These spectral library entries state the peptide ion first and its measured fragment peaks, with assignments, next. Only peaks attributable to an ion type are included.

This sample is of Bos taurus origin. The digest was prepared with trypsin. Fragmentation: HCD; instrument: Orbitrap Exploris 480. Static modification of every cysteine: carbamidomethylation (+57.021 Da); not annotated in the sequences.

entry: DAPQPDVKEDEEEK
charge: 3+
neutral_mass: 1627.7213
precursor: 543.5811
ions:
- [129.102, 76, "y1-H2O"]
- [130.086, 13, "y1-NH3"]
- [147.113, 21, "y1"]
- [159.076, 100, "a2"]
- [187.071, 26, "b2"]
- [198.123, 31, "int(PQ-CO)"]
- [213.087, 23, "int(PD)"]
- [226.118, 89, "int(PQ)"]
- [258.144, 13, "y2-H2O"]
- [276.155, 14, "y2"]
- [312.155, 10, "int(PDV)"]
- [438.197, 10, "int(PQPD)"]
- [453.705, 13, "y7++"]
- [481.559, 15, "y12+++"]
- [503.239, 26, "y8++"]
- [534.238, 11, "y4"]
- [609.279, 79, "y10++"]
- [649.267, 13, "y5"]
- [664.304, 19, "y11-H2O++"]
- [664.798, 28, "y11-NH3++"]
- [721.835, 9, "y12++"]
- [778.309, 35, "y6"]
- [906.405, 21, "y7"]
- [1005.472, 16, "y8"]
- [1120.499, 9, "y9"]
- [1217.553, 59, "y10"]
How sure: almost certain